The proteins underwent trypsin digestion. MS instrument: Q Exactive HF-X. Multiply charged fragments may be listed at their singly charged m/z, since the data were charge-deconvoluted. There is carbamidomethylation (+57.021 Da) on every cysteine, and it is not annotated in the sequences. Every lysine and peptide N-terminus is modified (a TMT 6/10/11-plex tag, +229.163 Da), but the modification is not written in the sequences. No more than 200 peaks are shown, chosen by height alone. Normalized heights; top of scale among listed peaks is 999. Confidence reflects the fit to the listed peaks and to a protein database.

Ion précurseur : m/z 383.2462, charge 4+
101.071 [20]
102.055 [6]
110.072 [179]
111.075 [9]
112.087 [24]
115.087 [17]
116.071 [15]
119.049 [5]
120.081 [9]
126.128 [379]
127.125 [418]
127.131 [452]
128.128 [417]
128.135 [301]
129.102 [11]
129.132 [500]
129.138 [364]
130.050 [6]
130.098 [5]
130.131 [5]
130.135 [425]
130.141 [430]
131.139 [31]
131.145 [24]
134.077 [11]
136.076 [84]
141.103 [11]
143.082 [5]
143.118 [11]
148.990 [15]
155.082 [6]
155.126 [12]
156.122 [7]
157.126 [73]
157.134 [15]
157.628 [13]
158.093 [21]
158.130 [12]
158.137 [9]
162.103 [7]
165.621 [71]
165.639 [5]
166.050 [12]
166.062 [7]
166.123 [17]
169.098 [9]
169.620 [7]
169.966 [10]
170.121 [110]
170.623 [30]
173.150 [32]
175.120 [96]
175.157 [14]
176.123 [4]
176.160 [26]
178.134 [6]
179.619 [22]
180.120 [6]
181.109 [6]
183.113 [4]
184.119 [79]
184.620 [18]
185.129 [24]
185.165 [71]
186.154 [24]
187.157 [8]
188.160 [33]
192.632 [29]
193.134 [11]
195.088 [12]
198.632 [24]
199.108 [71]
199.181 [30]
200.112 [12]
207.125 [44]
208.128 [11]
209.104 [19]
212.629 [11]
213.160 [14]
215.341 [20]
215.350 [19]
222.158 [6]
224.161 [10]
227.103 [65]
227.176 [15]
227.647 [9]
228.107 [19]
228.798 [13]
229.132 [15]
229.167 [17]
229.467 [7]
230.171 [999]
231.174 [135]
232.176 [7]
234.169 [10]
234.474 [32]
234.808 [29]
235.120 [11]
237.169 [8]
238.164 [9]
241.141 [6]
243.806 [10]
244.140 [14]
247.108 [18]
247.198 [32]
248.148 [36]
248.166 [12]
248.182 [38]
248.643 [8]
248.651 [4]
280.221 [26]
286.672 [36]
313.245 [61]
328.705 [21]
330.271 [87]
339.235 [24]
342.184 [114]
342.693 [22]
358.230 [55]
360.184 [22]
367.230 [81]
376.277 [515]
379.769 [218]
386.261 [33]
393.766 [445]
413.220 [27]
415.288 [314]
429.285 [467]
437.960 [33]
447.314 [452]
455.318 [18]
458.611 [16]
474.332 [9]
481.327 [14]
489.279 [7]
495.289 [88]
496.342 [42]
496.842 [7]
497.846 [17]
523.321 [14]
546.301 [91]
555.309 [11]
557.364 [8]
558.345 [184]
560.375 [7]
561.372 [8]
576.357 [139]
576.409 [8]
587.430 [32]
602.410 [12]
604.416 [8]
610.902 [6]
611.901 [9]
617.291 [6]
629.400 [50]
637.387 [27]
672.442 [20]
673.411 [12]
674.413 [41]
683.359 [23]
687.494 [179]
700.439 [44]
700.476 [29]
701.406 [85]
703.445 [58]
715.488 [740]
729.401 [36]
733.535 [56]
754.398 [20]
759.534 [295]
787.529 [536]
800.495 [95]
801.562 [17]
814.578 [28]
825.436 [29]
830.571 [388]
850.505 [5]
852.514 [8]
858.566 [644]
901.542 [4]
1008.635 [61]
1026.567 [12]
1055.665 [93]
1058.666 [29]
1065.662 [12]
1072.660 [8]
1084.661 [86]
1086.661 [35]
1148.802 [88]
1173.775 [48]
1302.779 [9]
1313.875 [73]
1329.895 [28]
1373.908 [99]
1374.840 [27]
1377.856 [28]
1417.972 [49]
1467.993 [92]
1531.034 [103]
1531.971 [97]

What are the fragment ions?
376.277 y1+ | 447.314 y2+ | 224.161 y2++ | 576.357 y3+ | 673.411 y4+ | 358.230 b1+ | 715.488 b2+ | 393.766 b3++ | 429.285 b4++ | 558.345 y3-H2O+ | 687.494 a2+ | 101.071 imm. Q | 102.055 imm. E | 230.171 cleaved tag | 126.128 reporter | 127.125 reporter | 127.131 reporter | 128.128 reporter | 128.135 reporter | 129.132 reporter | 129.138 reporter | 130.131 reporter | 130.135 reporter | 130.141 reporter | 131.139 reporter | 131.145 reporter | 231.174 cleaved tag iso1 | 232.176 cleaved tag iso2

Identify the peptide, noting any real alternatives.
QKAAPEAK (0.99)

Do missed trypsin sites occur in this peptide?
After K2; 1 in total.